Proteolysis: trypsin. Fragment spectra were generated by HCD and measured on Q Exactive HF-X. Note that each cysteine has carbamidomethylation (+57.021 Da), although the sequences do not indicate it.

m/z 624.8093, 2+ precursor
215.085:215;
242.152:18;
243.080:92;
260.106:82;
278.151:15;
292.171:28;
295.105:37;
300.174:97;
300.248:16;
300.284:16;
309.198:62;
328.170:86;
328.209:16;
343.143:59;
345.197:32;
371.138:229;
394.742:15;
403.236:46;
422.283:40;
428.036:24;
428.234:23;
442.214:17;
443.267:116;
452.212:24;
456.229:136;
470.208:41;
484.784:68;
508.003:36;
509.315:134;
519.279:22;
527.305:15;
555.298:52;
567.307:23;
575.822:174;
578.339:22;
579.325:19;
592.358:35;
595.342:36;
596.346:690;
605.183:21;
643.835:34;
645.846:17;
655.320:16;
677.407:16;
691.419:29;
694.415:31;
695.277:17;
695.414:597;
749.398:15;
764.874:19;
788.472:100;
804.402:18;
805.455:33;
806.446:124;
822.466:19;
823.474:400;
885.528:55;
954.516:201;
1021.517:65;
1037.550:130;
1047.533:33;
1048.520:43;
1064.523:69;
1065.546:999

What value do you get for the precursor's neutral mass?
1247.604 Da, i.e. (m/z − 1.00728) × 2.

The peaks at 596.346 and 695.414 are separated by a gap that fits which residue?
Difference 99.068, in line with valine (V) (residue mass 99.068).

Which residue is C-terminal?
R (arginine).

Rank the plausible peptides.
LT[Phospho]MQVSSLQR[Label:13C(6)]
Assignment confidence: 0.99

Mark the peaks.
309.198: y(2), 422.283: y(3), 509.315: y(4), 596.346: y(5), 695.414: y(6), 823.474: y(7), 954.516: y(8), 295.105: b(2), 292.171: y(2)-NH3, 578.339: y(5)-H2O, 579.325: y(5)-NH3, 677.407: y(6)-H2O, 806.446: y(7)-NH3, 403.236: y(7)-H2O++, 1037.550: y(9)-H3PO4, 519.279: y(9)-H3PO4++, 328.170: b(3)-H3PO4, 456.229: b(4)-H3PO4, 555.298: b(5)-H3PO4, 575.822: prec-H3PO4++, 242.152: internal LQ, 260.106: internal MQ

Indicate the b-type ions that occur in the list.
b2.

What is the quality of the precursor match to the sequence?
From the calculated m/z, 624.8093, an error of 0.0 ppm follows.

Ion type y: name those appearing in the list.
y2, y3, y4, y5, y6, y7 and y8.